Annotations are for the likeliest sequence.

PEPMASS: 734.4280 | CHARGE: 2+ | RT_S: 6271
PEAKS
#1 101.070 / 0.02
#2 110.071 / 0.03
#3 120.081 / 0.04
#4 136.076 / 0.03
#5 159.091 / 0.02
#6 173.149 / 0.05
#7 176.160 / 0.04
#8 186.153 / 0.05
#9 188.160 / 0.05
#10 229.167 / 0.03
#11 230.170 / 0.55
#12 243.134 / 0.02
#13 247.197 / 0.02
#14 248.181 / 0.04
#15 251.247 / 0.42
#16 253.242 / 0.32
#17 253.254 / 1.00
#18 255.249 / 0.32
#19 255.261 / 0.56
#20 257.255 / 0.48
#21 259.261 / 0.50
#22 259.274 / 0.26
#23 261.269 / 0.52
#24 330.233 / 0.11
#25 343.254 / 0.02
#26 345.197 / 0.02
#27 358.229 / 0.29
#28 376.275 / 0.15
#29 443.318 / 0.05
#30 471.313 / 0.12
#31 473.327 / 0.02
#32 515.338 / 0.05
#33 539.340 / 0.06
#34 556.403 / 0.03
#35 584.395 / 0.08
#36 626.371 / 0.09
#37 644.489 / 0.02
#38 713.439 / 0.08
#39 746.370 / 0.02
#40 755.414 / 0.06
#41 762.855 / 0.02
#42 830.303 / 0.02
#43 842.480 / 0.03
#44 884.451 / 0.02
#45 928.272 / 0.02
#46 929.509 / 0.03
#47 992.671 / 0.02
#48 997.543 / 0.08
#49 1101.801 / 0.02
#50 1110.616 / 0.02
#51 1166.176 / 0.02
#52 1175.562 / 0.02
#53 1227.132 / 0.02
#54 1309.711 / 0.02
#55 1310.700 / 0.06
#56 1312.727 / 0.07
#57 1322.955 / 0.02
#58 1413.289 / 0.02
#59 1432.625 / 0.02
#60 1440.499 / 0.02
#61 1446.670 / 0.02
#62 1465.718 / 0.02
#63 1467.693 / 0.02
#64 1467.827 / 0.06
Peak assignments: y1 +K(+229.16) at 376.275; y2 +Y at 539.340; y3 +S at 626.371; y4 +E at 755.414; y5 +E at 884.451; y6 +L at 997.543; y7 +L at 1110.616; b1 +(+229.16)-Q at 358.229; b2 +L at 471.313; b3 +L at 584.395; b4 +E at 713.439; b5 +E at 842.480; b6 +S at 929.509; a1 at 330.233; a2 at 443.318; a3 at 556.403; Q immonium at 101.070; Y immonium at 136.076; whole tag at 230.170
Proposed sequence: (+229.16)-QLLEESYK(+229.16)
ID confidence: 99%
Runners-up: none in contention
Modified residues: a TMT 6/10/11-plex tag on the N-terminus and a TMT 6/10/11-plex tag on K8; Explained intensity: 26%; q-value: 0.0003; Source protein: Spectrin alpha (MGAL_10B045158, A0A8B6D810); Protein positions: 570-577; Species: Mytilus galloprovincialis; Precursor neutral mass: 1466.841 Da; Residues the ladder does not order: none

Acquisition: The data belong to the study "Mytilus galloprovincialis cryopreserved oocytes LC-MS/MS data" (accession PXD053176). Biological source: Mytilus galloprovincialis. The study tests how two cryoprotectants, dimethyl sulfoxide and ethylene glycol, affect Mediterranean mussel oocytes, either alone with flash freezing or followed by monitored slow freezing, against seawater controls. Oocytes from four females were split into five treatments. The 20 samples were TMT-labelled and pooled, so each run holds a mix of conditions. The enzyme used for digestion was trypsin. Data were collected on LTQ Orbitrap Elite.